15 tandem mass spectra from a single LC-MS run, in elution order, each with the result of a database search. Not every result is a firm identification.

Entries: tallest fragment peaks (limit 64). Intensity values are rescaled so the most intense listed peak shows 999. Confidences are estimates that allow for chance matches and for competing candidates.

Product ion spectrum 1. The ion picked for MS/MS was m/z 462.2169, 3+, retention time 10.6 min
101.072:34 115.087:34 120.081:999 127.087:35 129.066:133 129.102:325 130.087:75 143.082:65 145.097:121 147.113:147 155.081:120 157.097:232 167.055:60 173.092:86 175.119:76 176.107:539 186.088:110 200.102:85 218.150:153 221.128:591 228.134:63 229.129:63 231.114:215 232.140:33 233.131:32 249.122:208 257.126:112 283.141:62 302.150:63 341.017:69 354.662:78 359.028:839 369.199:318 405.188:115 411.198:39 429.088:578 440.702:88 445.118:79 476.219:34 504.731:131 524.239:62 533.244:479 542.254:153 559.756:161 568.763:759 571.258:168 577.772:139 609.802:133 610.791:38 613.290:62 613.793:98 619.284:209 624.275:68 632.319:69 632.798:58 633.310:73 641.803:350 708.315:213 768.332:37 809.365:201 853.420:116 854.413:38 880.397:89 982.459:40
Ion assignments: 175.119 y1; 232.140 y2; 369.199 y3; 571.258 y5; 708.315 y6; 354.662 y6++; 809.365 y7; 405.188 y7++; 880.397 y8; 440.702 y8++; 476.219 y9++; 504.731 y10++; 533.244 y11++; 568.763 y12++; 619.284 y13++; 249.122 b2; 524.239 y11-H2O++; 559.756 y12-H2O++; 231.114 b2-H2O; 302.150 b3-H2O; 221.128 a2; 101.072 internal AG-CO; 115.087 internal AA-CO; 129.066 internal AG; 143.082 internal AA; 145.097 internal TA-CO; 155.081 internal TA-H2O; 173.092 internal TA; 186.088 internal AGG; 200.102 internal GAA; 257.126 internal AGGA; 120.081 imm F
Putative IDs: {"FTAGGAATHSDHGR": "99%"}

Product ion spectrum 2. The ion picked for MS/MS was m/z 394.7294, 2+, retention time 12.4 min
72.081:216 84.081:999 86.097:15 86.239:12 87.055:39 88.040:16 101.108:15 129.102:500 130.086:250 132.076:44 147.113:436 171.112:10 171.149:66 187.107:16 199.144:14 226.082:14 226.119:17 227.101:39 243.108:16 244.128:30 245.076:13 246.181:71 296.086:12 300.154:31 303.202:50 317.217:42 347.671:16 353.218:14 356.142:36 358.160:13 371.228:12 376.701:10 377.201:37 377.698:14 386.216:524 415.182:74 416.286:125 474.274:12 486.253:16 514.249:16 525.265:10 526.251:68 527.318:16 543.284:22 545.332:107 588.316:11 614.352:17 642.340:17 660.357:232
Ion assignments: 147.113 y1; 246.181 y2; 303.202 y3; 416.286 y4; 545.332 y5; 660.357 y6; 244.128 b2; 486.253 b4; 543.284 b5; 642.340 b6; 129.102 y1-H2O; 130.086 y1-NH3; 527.318 y5-H2O; 226.119 b2-H2O; 227.101 b2-NH3; 356.142 b3-NH3; 525.265 b5-H2O; 526.251 b5-NH3; 101.108 a1; 614.352 a6; 386.216 parent-NH3++; 171.112 internal IG; 245.076 internal DE; 300.154 internal EIG; 358.160 internal DEI; 415.182 internal DEIG; 72.081 imm V; 84.081 imm K-NH3; 86.097 imm L/I; 88.040 imm D
Putative IDs: {"KDEIGVK": "50%", "KDELGVK": "50%"}

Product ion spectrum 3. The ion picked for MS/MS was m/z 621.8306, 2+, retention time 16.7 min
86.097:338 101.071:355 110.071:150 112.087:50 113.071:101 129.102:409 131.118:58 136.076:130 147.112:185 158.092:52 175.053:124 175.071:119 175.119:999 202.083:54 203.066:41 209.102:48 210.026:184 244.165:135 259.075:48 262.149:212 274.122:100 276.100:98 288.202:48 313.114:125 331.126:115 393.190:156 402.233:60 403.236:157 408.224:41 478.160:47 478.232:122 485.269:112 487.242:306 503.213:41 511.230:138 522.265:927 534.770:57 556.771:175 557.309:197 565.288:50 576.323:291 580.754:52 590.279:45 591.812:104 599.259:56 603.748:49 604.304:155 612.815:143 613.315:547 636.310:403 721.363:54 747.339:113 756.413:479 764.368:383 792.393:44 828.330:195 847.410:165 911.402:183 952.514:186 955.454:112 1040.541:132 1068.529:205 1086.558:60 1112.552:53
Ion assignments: 175.119 y1; 288.202 y2; 756.413 y6; 485.269 y8++; 565.288 y9++; 274.122 b2; 487.242 b4; 721.363 b6; 792.393 b7; 955.454 b8; 478.232 b8++; 1068.529 b9; 534.770 b9++; 158.092 y1-NH3; 952.514 y8-NH3; 1112.552 y9-NH3; 556.771 y9-NH3++; 1040.541 a9; 612.815 parent-H2O++; 613.315 parent-NH3++; 209.102 internal HA; 86.097 imm L/I; 110.071 imm H; 112.087 imm R-NH3; 136.076 imm Y
Putative IDs: {"IC(cam)GRPHAYLR": "99%"}

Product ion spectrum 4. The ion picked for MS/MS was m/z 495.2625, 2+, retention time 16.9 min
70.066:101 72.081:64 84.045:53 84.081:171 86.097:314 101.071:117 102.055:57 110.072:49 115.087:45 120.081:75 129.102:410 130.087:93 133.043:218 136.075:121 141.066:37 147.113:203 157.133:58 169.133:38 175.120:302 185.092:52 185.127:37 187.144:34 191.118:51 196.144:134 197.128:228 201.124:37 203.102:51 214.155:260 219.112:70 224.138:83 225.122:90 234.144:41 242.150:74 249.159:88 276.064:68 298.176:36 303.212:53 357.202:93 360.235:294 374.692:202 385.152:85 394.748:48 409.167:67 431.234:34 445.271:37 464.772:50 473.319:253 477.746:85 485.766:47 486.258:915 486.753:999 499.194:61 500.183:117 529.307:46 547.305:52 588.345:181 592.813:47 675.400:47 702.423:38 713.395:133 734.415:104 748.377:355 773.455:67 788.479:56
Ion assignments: 175.120 y1; 303.212 y2; 360.235 y3; 473.319 y4; 588.345 y5; 748.377 y6; 374.692 y6++; 431.234 y7++; 242.150 b2; 224.138 b2-H2O; 225.122 b2-NH3; 385.152 b3-NH3; 499.194 b4-H2O; 500.183 b4-NH3; 101.071 a1; 214.155 a2; 486.258 parent-H2O++; 486.753 parent-NH3++; 276.064 internal C(cam)D; 84.045 imm Q-NH3; 84.081 imm K-NH3; 86.097 imm L/I; 133.043 imm C(cam)
Putative IDs: {"QLC(cam)DIGKR": "99%"}

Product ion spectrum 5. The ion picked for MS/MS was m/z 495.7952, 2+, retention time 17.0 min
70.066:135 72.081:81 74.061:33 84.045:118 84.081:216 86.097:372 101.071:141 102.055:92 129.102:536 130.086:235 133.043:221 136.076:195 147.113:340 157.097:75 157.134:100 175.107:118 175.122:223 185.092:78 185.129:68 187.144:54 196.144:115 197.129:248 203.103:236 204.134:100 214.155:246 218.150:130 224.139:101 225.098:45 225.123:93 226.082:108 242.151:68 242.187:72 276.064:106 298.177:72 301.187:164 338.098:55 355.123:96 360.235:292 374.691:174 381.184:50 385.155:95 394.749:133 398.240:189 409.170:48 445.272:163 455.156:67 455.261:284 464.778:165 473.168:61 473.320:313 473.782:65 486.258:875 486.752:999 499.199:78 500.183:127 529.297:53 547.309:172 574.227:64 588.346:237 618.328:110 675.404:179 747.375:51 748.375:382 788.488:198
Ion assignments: 147.113 y1; 218.150 y2; 547.309 y5; 675.404 y6; 788.488 y7; 394.749 y7++; 445.272 y8++; 203.103 b2; 129.102 y1-H2O; 130.086 y1-NH3; 529.297 y5-H2O; 185.092 b2-H2O; 298.177 b3-H2O; 74.061 a1; 175.107 a2; 84.045 imm E-H2O; 84.081 imm K-NH3; 86.097 imm L/I; 102.055 imm E
Putative IDs: {"TTLKSELAK": "99%"}
Likely also present: QNEYGPPGK (2+), giving 204.134 y2; 301.187 y3; 398.240 y4; 455.261 y5; 618.328 y6

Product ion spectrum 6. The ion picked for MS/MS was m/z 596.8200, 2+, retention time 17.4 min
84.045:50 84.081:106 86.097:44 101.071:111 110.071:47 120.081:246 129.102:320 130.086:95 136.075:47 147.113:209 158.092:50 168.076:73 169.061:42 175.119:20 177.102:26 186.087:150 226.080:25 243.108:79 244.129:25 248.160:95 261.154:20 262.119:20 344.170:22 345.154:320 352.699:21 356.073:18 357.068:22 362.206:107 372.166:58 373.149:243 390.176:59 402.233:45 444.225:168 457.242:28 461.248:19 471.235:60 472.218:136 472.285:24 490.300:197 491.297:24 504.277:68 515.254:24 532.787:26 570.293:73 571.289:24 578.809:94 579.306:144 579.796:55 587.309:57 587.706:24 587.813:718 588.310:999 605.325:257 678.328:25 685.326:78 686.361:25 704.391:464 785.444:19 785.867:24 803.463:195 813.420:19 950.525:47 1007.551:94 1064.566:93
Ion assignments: 147.113 y1; 248.160 y2; 362.206 y3; 490.300 y4; 605.325 y5; 704.391 y6; 352.699 y6++; 803.463 y7; 402.233 y7++; 950.525 y8; 1007.551 y9; 504.277 y9++; 1064.566 y10; 532.787 y10++; 186.087 b2; 243.108 b3; 390.176 b4; 588.310 b6; 129.102 y1-H2O; 130.086 y1-NH3; 472.285 y4-H2O; 587.309 y5-H2O; 785.444 y7-H2O; 168.076 b2-H2O; 169.061 b2-NH3; 226.080 b3-NH3; 372.166 b4-H2O; 373.149 b4-NH3; 471.235 b5-H2O; 472.218 b5-NH3; 570.293 b6-H2O; 571.289 b6-NH3; 685.326 b7-H2O; 813.420 b8-H2O; 515.254 b10-NH3++; 101.071 a1; 158.092 a2; 587.813 parent-H2O++; 244.129 internal DK; 262.119 internal GGF; 457.242 internal VDKN; 84.045 imm Q-NH3; 84.081 imm K-NH3; 120.081 imm F
Putative IDs: {"QGGFVVDKNTK": "99%"}

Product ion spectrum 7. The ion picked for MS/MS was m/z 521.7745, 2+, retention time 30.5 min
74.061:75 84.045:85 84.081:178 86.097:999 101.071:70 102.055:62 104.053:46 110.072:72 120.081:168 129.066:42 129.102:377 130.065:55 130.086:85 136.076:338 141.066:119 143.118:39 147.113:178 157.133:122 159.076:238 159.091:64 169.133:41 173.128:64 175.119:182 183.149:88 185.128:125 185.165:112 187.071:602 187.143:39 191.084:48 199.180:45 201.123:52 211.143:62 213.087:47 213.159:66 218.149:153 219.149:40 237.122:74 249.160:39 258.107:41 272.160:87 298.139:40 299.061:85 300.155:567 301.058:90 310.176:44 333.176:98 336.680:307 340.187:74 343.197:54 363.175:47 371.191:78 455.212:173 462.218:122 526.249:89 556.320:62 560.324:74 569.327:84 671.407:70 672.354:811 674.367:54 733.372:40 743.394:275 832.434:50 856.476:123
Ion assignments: 147.113 y1; 218.149 y2; 333.176 y3; 462.218 y4; 672.354 y6; 336.680 y6++; 743.394 y7; 856.476 y8; 187.071 b2; 300.155 b3; 371.191 b4; 129.102 y1-H2O; 130.086 y1-NH3; 201.123 y2-NH3; 159.076 a2; 272.160 a3; 343.197 a4; 157.133 internal LA-CO; 183.149 internal PI-CO; 185.128 internal LA; 211.143 internal PI; 340.187 internal PIE; 455.212 internal PIED; 526.249 internal PIEDA; 84.045 imm E-H2O; 84.081 imm K-NH3; 86.097 imm L/I; 102.055 imm E
Putative IDs: {"GELAPIEDAK": "99%"}

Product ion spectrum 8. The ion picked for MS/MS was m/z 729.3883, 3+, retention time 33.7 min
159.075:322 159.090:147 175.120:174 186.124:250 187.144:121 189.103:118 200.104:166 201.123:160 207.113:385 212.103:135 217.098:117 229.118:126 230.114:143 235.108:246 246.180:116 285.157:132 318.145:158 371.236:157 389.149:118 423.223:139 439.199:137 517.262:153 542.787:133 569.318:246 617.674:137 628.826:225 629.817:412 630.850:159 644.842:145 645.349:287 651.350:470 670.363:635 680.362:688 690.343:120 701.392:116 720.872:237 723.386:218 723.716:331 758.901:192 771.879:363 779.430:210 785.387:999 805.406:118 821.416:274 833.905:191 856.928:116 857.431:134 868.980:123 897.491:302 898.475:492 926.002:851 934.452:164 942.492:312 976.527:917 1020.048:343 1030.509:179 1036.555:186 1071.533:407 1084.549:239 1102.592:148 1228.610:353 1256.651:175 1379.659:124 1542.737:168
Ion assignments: 175.120 y1; 569.318 y5; 285.157 y5++; 670.363 y6; 785.387 y7; 898.475 y8; 1084.549 y9; 542.787 y9++; 868.980 y15++; 897.491 y16++; 926.002 y17++; 617.674 y17+++; 976.527 y18++; 651.350 y18+++; 1020.048 y19++; 680.362 y19+++; 235.108 b2; 821.416 b8; 1102.592 b11; 644.842 b12++; 701.392 b13++; 758.901 b14++; 217.098 b2-H2O; 318.145 b3-H2O; 207.113 a2; 723.386 parent-H2O+++; 723.716 parent-NH3+++; 159.075 internal TG; 201.123 internal ID-CO; 229.118 internal ID; 159.090 imm W
Putative IDs: {"FSTGGSKRPAIWIDTGIHSR": "99%"}

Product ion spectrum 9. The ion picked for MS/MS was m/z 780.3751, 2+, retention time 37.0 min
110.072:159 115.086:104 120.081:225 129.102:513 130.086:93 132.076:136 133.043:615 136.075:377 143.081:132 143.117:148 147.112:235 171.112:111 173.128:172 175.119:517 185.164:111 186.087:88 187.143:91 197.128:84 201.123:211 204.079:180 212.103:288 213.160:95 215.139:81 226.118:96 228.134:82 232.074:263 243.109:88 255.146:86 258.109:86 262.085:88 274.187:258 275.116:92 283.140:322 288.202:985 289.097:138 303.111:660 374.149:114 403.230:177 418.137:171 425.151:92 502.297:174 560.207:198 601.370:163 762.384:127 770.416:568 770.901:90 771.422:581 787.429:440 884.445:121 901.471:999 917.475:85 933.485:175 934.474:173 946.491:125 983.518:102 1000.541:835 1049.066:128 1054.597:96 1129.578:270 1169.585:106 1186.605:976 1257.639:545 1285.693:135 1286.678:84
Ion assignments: 175.119 y1; 288.202 y2; 403.230 y3; 502.297 y4; 601.370 y5; 787.429 y7; 901.471 y8; 1000.541 y9; 1129.578 y10; 1186.605 y11; 1257.639 y12; 143.081 b2; 303.111 b3; 374.149 b4; 560.207 b6; 884.445 y8-NH3; 983.518 y9-NH3; 1169.585 y11-NH3; 115.086 a2; 275.116 a3; 204.079 internal AC(cam)-CO; 232.074 internal AC(cam); 258.109 internal AGE; 289.097 internal C(cam)AG; 418.137 internal C(cam)AGE; 133.043 imm C(cam)
Putative IDs: {"AAC(cam)AGEVNGEVVDLR": "99%"}

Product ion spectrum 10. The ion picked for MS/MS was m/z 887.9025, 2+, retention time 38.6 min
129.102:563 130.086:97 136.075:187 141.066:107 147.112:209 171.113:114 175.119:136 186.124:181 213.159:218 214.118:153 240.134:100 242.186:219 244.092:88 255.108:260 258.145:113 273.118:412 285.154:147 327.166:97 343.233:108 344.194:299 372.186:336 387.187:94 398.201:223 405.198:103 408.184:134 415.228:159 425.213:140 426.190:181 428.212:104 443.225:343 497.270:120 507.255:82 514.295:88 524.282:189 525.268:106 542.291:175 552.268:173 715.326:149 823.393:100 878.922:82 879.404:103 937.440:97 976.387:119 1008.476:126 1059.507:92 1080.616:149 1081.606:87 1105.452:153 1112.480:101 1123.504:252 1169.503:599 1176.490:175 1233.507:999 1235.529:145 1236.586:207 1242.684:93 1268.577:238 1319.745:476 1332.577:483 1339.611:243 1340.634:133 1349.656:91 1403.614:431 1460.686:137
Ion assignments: 147.112 y1; 405.198 y3; 552.268 y4; 715.326 y5; 1105.452 y8; 1176.490 y9; 1233.507 y10; 1332.577 y11; 1403.614 y12; 273.118 b3; 372.186 b4; 443.225 b5; 542.291 b6; 129.102 y1-H2O; 130.086 y1-NH3; 258.145 y2-H2O; 387.187 y3-H2O; 1169.503 y10-CH4SO; 1268.577 y11-CH4SO; 1339.611 y12-CH4SO; 141.066 b2-H2O; 255.108 b3-H2O; 425.213 b5-H2O; 524.282 b6-H2O; 525.268 b6-NH3; 344.194 a4; 415.228 a5; 514.295 a6; 171.113 internal VA; 186.124 internal NV-CO; 214.118 internal NV; 244.092 internal EN; 285.154 internal NVA; 136.075 imm Y
Putative IDs: {"GTNVAVGAENM(ox)YFEEK": "99%"}

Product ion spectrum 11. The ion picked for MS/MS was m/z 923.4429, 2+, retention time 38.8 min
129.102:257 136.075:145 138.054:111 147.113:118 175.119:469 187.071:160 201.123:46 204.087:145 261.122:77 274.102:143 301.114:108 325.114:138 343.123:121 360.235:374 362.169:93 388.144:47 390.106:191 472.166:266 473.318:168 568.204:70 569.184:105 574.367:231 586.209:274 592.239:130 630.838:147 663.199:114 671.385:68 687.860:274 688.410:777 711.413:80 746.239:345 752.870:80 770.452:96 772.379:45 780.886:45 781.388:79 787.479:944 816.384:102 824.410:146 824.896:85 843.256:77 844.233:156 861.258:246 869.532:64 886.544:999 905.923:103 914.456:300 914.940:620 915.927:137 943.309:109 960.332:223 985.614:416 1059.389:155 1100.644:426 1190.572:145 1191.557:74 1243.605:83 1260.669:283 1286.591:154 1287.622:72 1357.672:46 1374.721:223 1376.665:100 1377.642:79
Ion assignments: 175.119 y1; 360.235 y3; 473.318 y4; 574.367 y5; 688.410 y6; 787.479 y7; 886.544 y8; 985.614 y9; 1100.644 y10; 1260.669 y11; 630.838 y11++; 1374.721 y12; 687.860 y12++; 780.886 y14++; 824.410 y15++; 343.123 b4; 472.166 b5; 586.209 b6; 746.239 b7; 861.258 b8; 960.332 b9; 671.385 y6-NH3; 770.452 y7-NH3; 772.379 y14-NH3++; 325.114 b4-H2O; 568.204 b6-H2O; 569.184 b6-NH3; 843.256 b8-H2O; 844.233 b8-NH3; 943.309 b9-NH3; 187.071 internal GE; 274.102 internal SGE; 301.114 internal GEN; 388.144 internal SGEN; 390.106 internal NC(cam)D; 781.388 y14++ M+1
Putative IDs: {"(pyro)-QSSGENC(cam)DVVVNTLGKR": "99%"}

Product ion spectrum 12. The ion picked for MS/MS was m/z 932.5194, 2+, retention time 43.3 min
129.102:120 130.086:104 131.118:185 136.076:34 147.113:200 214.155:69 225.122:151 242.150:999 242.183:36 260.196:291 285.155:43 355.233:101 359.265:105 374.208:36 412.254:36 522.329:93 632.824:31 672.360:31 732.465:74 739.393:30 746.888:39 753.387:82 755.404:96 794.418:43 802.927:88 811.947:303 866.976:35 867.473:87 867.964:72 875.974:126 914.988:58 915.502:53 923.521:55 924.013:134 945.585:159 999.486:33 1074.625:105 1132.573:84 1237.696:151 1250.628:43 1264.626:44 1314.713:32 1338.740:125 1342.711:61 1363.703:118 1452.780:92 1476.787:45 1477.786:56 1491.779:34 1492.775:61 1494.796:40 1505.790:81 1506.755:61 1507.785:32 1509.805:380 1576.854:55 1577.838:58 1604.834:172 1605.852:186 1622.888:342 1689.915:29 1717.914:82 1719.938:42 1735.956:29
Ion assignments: 147.113 y1; 260.196 y2; 359.265 y3; 522.329 y4; 732.465 y6; 945.585 y8; 1074.625 y9; 1237.696 y10; 1338.740 y11; 1452.780 y12; 1509.805 y13; 755.404 y13++; 1622.888 y14; 811.947 y14++; 875.974 y15++; 242.150 b2; 355.233 b3; 412.254 b4; 1132.573 b10; 1342.711 b12; 753.387 b13++; 1604.834 b14; 802.927 b14++; 1717.914 b15; 129.102 y1-H2O; 130.086 y1-NH3; 1491.779 y13-H2O; 1492.775 y13-NH3; 746.888 y13-NH3++; 1605.852 y14-NH3; 866.976 y15-H2O++; 225.122 b2-NH3; 794.418 b14-NH3++; 214.155 a2; 1314.713 a12; 1576.854 a14; 923.521 parent-H2O++; 924.013 parent-NH3++; 285.155 internal IGN; 374.208 internal PIY; 136.076 imm Y
Putative IDs: {"IQIGNTYEGRPIYVLK": "99%"}

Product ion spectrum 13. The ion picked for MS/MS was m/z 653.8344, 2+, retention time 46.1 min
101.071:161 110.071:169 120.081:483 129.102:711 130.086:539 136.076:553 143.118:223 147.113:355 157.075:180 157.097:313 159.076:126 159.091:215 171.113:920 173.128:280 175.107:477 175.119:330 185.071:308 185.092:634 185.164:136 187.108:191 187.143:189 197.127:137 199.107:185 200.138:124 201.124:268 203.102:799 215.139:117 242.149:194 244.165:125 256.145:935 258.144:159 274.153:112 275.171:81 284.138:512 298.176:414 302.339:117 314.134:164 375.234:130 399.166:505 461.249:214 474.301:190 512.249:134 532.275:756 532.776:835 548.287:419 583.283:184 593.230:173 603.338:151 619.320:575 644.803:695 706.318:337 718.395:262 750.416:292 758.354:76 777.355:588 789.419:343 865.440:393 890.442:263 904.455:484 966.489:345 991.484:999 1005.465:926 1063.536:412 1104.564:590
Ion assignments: 147.113 y1; 275.171 y2; 461.249 y3; 548.287 y4; 619.320 y5; 718.395 y6; 789.419 y7; 904.455 y8; 991.484 y9; 1104.564 y10; 203.102 b2; 129.102 y1-H2O; 130.086 y1-NH3; 258.144 y2-NH3; 185.092 b2-H2O; 298.176 b3-H2O; 175.107 a2; 101.071 imm Q; 159.091 imm W
Putative IDs: {"TTLSDAVASWQK": "99%"}
Likely also present: LGAPTDFEVTVR (2+), giving 171.113 b2; 175.119 y1; 242.149 b3; 375.234 y3; 474.301 y4; 750.416 y6; 865.440 y7; 966.489 y8; 1063.536 y9

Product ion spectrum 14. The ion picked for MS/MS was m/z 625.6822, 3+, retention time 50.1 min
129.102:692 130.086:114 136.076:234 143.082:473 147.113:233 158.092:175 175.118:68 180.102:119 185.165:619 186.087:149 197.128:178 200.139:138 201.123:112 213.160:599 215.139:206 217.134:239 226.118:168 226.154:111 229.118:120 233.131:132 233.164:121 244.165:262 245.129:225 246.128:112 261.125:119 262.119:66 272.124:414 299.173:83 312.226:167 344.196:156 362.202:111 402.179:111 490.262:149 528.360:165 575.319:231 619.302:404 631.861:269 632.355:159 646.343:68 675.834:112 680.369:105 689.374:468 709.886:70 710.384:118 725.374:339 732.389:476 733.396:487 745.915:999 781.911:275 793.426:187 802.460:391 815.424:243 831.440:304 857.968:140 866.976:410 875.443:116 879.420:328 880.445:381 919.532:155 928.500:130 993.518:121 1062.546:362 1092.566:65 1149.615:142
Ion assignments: 147.113 y1; 244.165 y2; 528.360 y4; 919.532 y7; 1149.615 y9; 575.319 y9++; 631.861 y10++; 689.374 y11++; 745.915 y12++; 802.460 y13++; 866.976 y14++; 143.082 b2; 272.124 b3; 129.102 y1-H2O; 130.086 y1-NH3; 226.154 y2-H2O; 680.369 y11-H2O++; 857.968 y14-H2O++; 136.076 imm Y
Putative IDs: {"AAEILDLTEYLDRKPK": "99%"}
Likely also present: FNKPFVFLM(ox)IEQNTK (3+), giving 262.119 b2; 362.202 y3; 490.262 y4; 619.302 y5; 732.389 y6; 879.420 y7

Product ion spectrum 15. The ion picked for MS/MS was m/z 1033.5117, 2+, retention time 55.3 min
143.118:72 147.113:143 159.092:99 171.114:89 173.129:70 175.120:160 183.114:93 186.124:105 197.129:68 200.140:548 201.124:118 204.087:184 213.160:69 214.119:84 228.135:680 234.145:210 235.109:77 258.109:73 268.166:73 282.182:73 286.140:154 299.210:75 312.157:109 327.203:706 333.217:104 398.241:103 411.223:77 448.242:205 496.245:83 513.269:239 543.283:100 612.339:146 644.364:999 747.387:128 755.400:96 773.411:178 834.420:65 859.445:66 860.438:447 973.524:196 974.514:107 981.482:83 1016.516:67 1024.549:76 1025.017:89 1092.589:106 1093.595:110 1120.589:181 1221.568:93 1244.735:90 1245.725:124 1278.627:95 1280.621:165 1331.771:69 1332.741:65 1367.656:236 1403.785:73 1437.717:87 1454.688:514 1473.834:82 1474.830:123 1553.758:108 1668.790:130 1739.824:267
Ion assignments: 147.113 y1; 234.145 y2; 333.217 y3; 448.242 y4; 644.364 y6; 773.411 y7; 860.438 y8; 973.524 y9; 1120.589 y10; 1280.621 y11; 1367.656 y12; 1454.688 y13; 1553.758 y14; 1668.790 y15; 1739.824 y16; 228.135 b2; 327.203 b3; 398.241 b4; 513.269 b5; 612.339 b6; 755.400 y7-H2O; 496.245 b5-NH3; 200.140 a2; 299.210 a3; 143.118 internal VA-CO; 171.114 internal VA; 173.129 internal LS-CO; 183.114 internal LS-H2O; 197.129 internal PV; 201.124 internal LS; 213.160 internal LV; 286.140 internal VAD; 312.157 internal PVD; 411.223 internal PVDV
Putative IDs: {"NLVADVSSC(cam)FLSEPVDVSK": "99%"}

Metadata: Digestion protease: trypsin.